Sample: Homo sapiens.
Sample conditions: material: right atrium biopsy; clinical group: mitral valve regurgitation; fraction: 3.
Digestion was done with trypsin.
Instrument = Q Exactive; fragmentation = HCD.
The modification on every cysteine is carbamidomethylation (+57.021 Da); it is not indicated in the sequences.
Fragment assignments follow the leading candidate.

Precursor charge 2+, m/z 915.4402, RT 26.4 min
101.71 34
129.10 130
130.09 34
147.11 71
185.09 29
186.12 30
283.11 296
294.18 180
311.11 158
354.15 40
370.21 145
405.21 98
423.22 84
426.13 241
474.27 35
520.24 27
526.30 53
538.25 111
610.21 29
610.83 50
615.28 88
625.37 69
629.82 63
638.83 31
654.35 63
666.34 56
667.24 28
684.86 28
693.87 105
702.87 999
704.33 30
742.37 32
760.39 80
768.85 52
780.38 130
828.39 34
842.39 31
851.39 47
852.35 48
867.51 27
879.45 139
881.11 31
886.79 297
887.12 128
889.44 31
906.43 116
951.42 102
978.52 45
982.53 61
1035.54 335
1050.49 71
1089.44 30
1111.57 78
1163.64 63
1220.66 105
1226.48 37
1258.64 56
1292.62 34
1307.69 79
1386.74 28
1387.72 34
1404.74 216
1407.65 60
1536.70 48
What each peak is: {"129.10": "y1-H2O", "130.09": "y1-NH3", "147.11": "y1", "185.09": "int. PS", "186.12": "int. GK", "283.11": "a2", "294.18": "y2", "311.11": "b2", "370.21": "int. PSGK", "405.21": "y3-H2O", "423.22": "y3", "426.13": "b3", "520.24": "y4-H2O", "526.30": "int. PSGKGV", "538.25": "y4", "610.21": "b5", "610.83": "y11++", "654.35": "y12++", "666.34": "y5", "667.24": "b6", "693.87": "y13-H2O++", "702.87": "y13++", "704.33": "b13++", "760.39": "y14++", "768.85": "b14++", "780.38": "y6", "842.39": "b15++", "852.35": "b8", "879.45": "y7", "906.43": "parent-H2O++", "951.42": "b9", "978.52": "y8", "1035.54": "y9", "1050.49": "b10", "1163.64": "y10", "1220.66": "y11", "1292.62": "b12", "1307.69": "y12", "1386.74": "y13-H2O", "1387.72": "y13-NH3", "1404.74": "y13", "1407.65": "b13", "1536.70": "b14"}
Best candidate: M(+31.99)FDPSGKGVVNKDEFK 80%
Precursor neutral mass: 1828.866 Da